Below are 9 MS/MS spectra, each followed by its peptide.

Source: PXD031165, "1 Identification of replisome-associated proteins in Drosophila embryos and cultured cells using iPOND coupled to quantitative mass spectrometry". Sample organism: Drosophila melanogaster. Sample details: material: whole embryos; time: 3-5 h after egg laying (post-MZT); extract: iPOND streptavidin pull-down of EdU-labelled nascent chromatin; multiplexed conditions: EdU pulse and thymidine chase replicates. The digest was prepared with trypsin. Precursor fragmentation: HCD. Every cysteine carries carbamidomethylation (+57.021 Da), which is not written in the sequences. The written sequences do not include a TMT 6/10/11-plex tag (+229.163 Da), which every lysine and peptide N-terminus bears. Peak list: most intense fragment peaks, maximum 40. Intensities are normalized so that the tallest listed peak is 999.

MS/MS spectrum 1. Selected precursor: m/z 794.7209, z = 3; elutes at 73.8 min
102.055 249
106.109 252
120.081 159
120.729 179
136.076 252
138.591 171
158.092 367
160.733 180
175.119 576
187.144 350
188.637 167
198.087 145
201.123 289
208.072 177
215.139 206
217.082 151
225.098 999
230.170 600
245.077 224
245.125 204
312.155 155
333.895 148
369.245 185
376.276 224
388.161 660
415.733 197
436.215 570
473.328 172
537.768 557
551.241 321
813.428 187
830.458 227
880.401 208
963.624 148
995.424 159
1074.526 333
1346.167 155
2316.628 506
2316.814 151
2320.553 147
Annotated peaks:
175.119  y1
436.215  y4
551.241  y5
880.401  y8
995.424  y9
830.458  b5
415.733  b5^2+
1074.526  b7
537.768  b7^2+
158.092  y1-NH3
245.125  y2-NH3
813.428  b5-NH3
102.055  imm. E
230.170  intact tag
Possible sequences:
- RVTEDEDVTLDLTDDSSSR | 0.90
Elemental formula: C93[13C]4H161N26[15N]O42; Cleavages seen: 7 of 18

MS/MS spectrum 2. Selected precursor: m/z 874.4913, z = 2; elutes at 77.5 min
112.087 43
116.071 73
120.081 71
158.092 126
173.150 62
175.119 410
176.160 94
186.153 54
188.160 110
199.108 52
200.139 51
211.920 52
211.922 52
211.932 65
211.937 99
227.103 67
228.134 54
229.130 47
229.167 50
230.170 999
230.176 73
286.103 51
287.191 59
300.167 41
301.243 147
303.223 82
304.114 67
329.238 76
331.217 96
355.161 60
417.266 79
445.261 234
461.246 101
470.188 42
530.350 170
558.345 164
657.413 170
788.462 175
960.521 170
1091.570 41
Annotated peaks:
175.119  y1
788.462  y8
1091.570  y11
331.217  b1
445.261  b2
558.345  b3
657.413  b4
960.521  b7
158.092  y1-NH3
229.130  y2-NH3
300.167  y3-NH3
303.223  a1
417.266  a2
530.350  a3
200.139  NL-CO internal
228.134  NL internal
286.103  TSD-H2O internal
304.114  TSD internal
112.087  imm. R-NH3
230.170  intact tag
Possible sequences:
- TNLVTSDVASTLAAR | 0.90
Elemental formula: C71[13C]4H131N20[15N]O26; Cleavages seen: 6 of 14; Protein: Pseudouridylate synthase 7 homolog (Pus7, Q9VSK9)

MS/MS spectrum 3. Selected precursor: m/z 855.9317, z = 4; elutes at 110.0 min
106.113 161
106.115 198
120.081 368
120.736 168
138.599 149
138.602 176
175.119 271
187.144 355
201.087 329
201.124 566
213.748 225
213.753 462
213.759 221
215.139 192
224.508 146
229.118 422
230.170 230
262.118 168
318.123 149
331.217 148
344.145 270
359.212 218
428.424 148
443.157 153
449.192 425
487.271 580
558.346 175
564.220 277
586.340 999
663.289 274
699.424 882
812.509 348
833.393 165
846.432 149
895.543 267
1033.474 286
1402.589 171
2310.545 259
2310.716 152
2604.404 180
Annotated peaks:
175.119  y1
449.192  y3
564.220  y4
663.289  y5
833.393  y7
1033.474  y9
359.212  b1
487.271  b2
586.340  b3
699.424  b4
812.509  b5
318.123  y2-NH3
895.543  b6-H2O
331.217  a1
558.346  a3
187.144  IT-CO internal
201.087  AE internal
201.124  SL internal
215.139  IT internal
229.118  ID internal
262.118  FN internal
344.145  DLD internal
120.081  imm. F
230.170  intact tag
Possible sequences:
- EQVLITIDLDDLAEFNESLAEAVVDNCR | 0.90
Elemental formula: C144[13C]4H239N36[15N]O53S; Cleavages seen: 11 of 27; Protein: DNA replication licensing factor Mcm7 (Mcm7, Q9XYU0)

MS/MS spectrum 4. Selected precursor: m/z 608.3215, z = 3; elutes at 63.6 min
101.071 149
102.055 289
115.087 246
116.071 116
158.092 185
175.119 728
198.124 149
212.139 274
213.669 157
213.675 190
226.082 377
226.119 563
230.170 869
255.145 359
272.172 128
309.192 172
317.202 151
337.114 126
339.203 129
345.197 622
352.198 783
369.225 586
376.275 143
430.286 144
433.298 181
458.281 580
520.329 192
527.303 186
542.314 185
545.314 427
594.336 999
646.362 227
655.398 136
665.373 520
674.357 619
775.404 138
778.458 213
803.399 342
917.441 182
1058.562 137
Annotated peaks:
175.119  y1
272.172  y2
369.225  y3
594.336  y5
665.373  y6
778.458  y7
345.197  b1
458.281  b2
545.314  b3
674.357  b4
803.399  b5
917.441  b6
158.092  y1-NH3
255.145  y2-NH3
352.198  y3-NH3
527.303  b3-H2O
317.202  a1
430.286  a2
646.362  a4
775.404  a5
198.124  PQ-CO internal
226.119  PQ internal
101.071  imm. Q
102.055  imm. E
230.170  intact tag
Possible sequences:
- DISEENQLAPQPPR | 0.99
Elemental formula: C75[13C]4H128N21[15N]O27; Cleavages seen: 12 of 13; Protein: DNA polymerase delta subunit 2 (PolD2, Q9W088)

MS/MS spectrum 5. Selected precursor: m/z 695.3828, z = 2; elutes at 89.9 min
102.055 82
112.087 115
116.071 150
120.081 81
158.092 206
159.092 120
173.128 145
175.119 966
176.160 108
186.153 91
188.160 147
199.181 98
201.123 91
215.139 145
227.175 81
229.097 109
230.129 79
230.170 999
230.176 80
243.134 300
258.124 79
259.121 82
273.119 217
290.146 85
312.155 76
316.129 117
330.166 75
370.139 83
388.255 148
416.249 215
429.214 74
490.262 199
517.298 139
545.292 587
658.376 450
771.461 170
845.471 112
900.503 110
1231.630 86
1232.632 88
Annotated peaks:
175.119  y1
290.146  y2
490.262  y4
845.471  y7
416.249  b1
545.292  b2
658.376  b3
771.461  b4
900.503  b5
158.092  y1-NH3
273.119  y2-NH3
388.255  a1
517.298  a2
173.128  SL-CO internal
199.181  LI-CO internal
201.123  SL internal
215.139  EL-CO internal
227.175  LI internal
243.134  EL internal
312.155  IES-H2O internal
330.166  IES internal
102.055  imm. E
112.087  imm. R-NH3
159.092  imm. W
230.170  intact tag
Possible sequences:
- WELIESLDR | 0.99
Elemental formula: C60[13C]4H101N14[15N]O19; Cleavages seen: 7 of 8

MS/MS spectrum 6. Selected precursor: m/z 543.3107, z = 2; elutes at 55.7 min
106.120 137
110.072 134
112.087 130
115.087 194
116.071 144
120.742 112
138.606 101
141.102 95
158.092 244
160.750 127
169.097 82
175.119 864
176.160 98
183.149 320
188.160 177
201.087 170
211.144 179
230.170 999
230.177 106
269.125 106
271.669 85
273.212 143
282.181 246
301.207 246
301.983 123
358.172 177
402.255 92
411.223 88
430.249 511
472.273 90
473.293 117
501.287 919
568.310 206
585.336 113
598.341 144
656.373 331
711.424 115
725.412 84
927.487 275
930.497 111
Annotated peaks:
175.119  y1
585.336  y5
656.373  y6
301.207  b1
430.249  b2
501.287  b3
598.341  b4
711.424  b5
158.092  y1-NH3
358.172  y3-NH3
568.310  y5-NH3
273.212  a1
402.255  a2
473.293  a3
141.102  AP-CO internal
169.097  AP internal
183.149  PI-CO internal
201.087  EA internal
211.144  PI internal
282.181  API internal
411.223  EAPI internal
112.087  imm. R-NH3
230.170  intact tag
Possible sequences:
- AEAPIAER | 0.99
Elemental formula: C44[13C]4H81N12[15N]O15; Cleavages seen: 6 of 7; Protein: Selenoprotein BthD (BthD, Q9VYB0)

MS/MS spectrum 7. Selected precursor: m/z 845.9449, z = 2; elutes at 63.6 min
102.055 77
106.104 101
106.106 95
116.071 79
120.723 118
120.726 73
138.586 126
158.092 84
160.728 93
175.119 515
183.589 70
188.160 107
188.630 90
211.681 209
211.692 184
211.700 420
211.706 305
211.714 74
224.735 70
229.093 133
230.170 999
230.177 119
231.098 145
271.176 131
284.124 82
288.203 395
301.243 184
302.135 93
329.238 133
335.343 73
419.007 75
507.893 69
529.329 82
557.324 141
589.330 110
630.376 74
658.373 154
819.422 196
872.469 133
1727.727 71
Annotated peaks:
175.119  y1
288.203  y2
589.330  y5
819.422  y7
329.238  b1
557.324  b3
658.373  b4
872.469  b6
158.092  y1-NH3
271.176  y2-NH3
301.243  a1
529.329  a3
630.376  a4
284.124  TEA-H2O internal
302.135  TEA internal
102.055  imm. E
230.170  intact tag
Possible sequences:
- VNNTVDTEATEIR | 0.99
Elemental formula: C67[13C]4H120N19[15N]O27; Cleavages seen: 7 of 12; Protein: RH02809p (stai, Q9GQR5)

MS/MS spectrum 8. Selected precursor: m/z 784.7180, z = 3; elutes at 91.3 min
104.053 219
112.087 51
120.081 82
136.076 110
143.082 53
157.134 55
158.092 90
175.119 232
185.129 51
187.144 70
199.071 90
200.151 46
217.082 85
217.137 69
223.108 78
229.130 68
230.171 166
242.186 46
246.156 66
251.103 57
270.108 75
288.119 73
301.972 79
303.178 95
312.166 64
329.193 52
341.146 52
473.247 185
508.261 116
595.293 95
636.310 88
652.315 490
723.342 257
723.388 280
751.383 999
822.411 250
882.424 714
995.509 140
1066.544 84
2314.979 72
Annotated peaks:
175.119  y1
246.156  y2
508.261  b2
595.293  b3
652.315  b4
751.383  b5
882.424  b6
995.509  b7
1066.544  b8
158.092  y1-NH3
229.130  y2-NH3
329.193  y3-CH4SO
473.247  y5-CH4SO
636.310  y6-CH4SO
723.342  y7-CH4SO
822.411  y8-CH4SO
723.388  a5
143.082  AA internal
157.134  LA-CO internal
185.129  LA internal
199.071  DT-H2O internal
217.082  DT internal
223.108  SY-CO internal
251.103  SY internal
270.108  ADT-H2O internal
288.119  ADT internal
104.053  imm. M
112.087  imm. R-NH3
136.076  imm. Y
230.171  intact tag
Possible sequences:
- YDSGVMLAADTLVSYGSM[Oxidation]AR | 0.90
Elemental formula: C98[13C]4H163N24[15N]O34S2; Cleavages seen: 9 of 19; Protein: Proteasome subunit beta type-4 (Prosbeta7, Q9VNA5)

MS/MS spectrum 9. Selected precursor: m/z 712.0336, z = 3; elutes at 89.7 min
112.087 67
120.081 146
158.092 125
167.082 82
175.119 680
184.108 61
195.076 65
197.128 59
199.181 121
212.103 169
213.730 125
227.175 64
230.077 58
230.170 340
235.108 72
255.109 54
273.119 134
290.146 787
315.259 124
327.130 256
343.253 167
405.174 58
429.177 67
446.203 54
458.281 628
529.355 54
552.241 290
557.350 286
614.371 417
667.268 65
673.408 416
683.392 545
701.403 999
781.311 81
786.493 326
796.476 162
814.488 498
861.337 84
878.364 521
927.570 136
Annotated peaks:
175.119  y1
290.146  y2
405.174  y3
552.241  y4
667.268  y5
781.311  y6
878.364  y7
343.253  b1
458.281  b2
557.350  b3
614.371  b4
701.403  b5
814.488  b6
927.570  b7
158.092  y1-NH3
273.119  y2-NH3
861.337  y7-NH3
683.392  b5-H2O
796.476  b6-H2O
315.259  a1
529.355  a3
673.408  a5
786.493  a6
184.108  PN-CO internal
199.181  LL-CO internal
212.103  PN internal
227.175  LL internal
230.077  ND internal
327.130  DPN internal
112.087  imm. R-NH3
120.081  imm. F
230.170  intact tag
Possible sequences:
- LDVGSLLITDPNDFDDR | 0.99
Elemental formula: C90[13C]4H149N22[15N]O33; Cleavages seen: 14 of 16